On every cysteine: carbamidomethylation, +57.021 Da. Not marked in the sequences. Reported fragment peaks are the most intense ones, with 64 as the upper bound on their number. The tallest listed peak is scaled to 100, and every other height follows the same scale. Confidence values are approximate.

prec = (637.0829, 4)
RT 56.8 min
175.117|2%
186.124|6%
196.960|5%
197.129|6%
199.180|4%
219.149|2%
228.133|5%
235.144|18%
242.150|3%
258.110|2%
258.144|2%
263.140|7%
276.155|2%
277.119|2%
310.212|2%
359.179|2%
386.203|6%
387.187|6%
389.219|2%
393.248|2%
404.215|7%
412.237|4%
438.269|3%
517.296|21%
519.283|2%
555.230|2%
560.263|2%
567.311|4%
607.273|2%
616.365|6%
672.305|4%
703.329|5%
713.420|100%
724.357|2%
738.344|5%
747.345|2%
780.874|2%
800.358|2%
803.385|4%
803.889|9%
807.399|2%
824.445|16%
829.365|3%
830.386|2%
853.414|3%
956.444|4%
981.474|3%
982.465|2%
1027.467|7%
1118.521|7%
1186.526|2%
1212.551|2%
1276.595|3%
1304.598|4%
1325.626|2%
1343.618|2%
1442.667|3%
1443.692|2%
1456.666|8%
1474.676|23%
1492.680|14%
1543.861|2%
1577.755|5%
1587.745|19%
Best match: YVGKFEEGAHWTSIVQPVIQEK (almost certain, 99%)
Modifications: none
Formula: C118H177N29O34
Calculated monoisotopic mass: 2544.3013 Da
Share of listed intensity explained: 77%
Backbone bonds with an ion: 14 of 21
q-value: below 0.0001
From protein: Ubiquitin carboxyl-terminal hydrolase (SMACR_03503, A0A8S8ZLP3)
Measured neutral mass: 2544.302 Da
Fragment matches:
- 713.420: y6
- 1474.676: b13-18
- 517.296: y4
- 1587.745: b14-18
- 235.144: a2
- 824.445: y7-17
- 1492.680: b13
- 404.215: y3
- 1118.521: b10
- 263.140: b2
- 197.129: int PV
- 387.187: y3-17
- 386.203: y3-18
- 616.365: y5
- 186.124: int GK
- 228.133: int VQ
- 738.344: b13-17^2+
- 703.329: b12^2+
- 412.237: y7-18^2+
- 1304.598: b11
- 803.385: b14^2+
- 567.311: int PVIQE
- 438.269: int IVQP
- 853.414: b7
- 242.150: int IQ
- 981.474: b9
- 276.155: y2
- 310.212: int PVI
- 724.357: b6
- 277.119: int FE
- 258.110: int QE
- 258.144: y2-18

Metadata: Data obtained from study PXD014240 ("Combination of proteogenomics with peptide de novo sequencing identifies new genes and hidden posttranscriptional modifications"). Taxon: Sordaria macrospora. Experimental condition: strain: R19027 (wild type); genotype: wild type; genome: PRJNA391581; material: mycelium; time: 7 days; medium: BMM liquid medium; method: trypsin digestion, pH 8. Protein digestion was performed with trypsin.